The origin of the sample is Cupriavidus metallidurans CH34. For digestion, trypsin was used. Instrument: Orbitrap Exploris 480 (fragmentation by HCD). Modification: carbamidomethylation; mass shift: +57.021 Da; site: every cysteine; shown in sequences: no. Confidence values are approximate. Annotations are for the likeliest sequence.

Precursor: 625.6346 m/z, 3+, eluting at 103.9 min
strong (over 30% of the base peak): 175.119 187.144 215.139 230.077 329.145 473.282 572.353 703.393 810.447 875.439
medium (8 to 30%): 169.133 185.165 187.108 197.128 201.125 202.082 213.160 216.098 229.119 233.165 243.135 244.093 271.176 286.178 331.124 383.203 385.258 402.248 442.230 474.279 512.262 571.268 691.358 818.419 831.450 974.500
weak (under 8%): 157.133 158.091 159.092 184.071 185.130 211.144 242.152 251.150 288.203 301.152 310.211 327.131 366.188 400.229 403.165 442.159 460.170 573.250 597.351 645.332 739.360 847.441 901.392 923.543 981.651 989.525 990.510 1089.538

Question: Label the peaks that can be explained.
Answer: 175.119 y1 +R, 288.203 y2 +L, 402.248 y3 +N, 473.282 y4 +A, 572.353 y5 +V, 703.393 y6 +M, 818.419 y7 +D, 875.439 y8 +G, 974.500 y9 +V, 1089.538 y10 +D, 230.077 b2 +ND, 329.145 b3 +V, 442.230 b4 +L, 571.268 b5 +E, 901.392 b8 +SQD, 158.091 y1-NH3, 271.176 y2-NH3, 202.082 a2, 301.152 a3, 185.165 internal-VL-CO, 213.160 internal-VL, 215.139 internal-LE-CO, 216.098 internal-SQ, 243.135 internal-LE, 244.093 internal-QD, 331.124 internal-SQD, 403.165 internal-VGDM, 460.170 internal-ESQD

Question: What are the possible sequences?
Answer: NDVLESQDVGDMVANLR, probability 99%

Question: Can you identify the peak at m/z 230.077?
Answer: Ion b2 is the peak at m/z 230.077: the first 2 residues (ND), charge 1+.

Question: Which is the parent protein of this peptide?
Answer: Protein translocase subunit SecA (secA, Q1LIN6), residues 674 to 690.

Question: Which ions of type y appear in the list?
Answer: y1, y2, y3, y4, y5, y6, y7, y8, y9 and y10.

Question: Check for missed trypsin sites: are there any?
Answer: It has none.